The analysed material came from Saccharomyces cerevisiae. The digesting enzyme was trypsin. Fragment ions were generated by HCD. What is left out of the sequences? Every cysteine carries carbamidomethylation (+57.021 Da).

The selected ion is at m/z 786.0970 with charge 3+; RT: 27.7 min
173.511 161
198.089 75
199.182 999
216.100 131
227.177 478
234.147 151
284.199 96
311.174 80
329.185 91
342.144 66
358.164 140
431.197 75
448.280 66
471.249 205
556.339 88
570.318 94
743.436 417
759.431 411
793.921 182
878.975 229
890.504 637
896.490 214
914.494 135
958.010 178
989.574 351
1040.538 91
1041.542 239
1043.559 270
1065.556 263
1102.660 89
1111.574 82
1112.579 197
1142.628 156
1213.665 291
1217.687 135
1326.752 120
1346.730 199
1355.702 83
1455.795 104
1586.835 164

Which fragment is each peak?
234.15 [y2], 448.28 [y4], 759.43 [y7], 896.49 [y8], 1043.56 [y9], 1142.63 [y10], 1213.67 [y11], 1326.75 [y12], 1455.80 [y13], 1586.84 [y14], 793.92 [y14++], 878.98 [y16++], 914.49 [y17++], 958.01 [y18++], 1065.56 [y21++], 227.18 [b2], 284.20 [b3], 199.18 [a2], 198.09 [internal-GSA-H2O], 216.10 [internal-GSA], 329.19 [internal-LGSA], 431.20 [internal-GIME]

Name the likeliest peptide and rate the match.
LLGSASAGIMEIAVFHPVDTISK - almost certain, 99%

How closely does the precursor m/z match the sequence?
The theoretical m/z is 786.0909, which gives an error of +7.8 ppm.

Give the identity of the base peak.
You are looking at a2 at m/z 199.182, which corresponds to the first 2 residues (LL), charge 1+, minus CO.

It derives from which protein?
Mitochondrial GTP/GDP carrier protein 1 (GGC1, P38988), residues 14 to 36.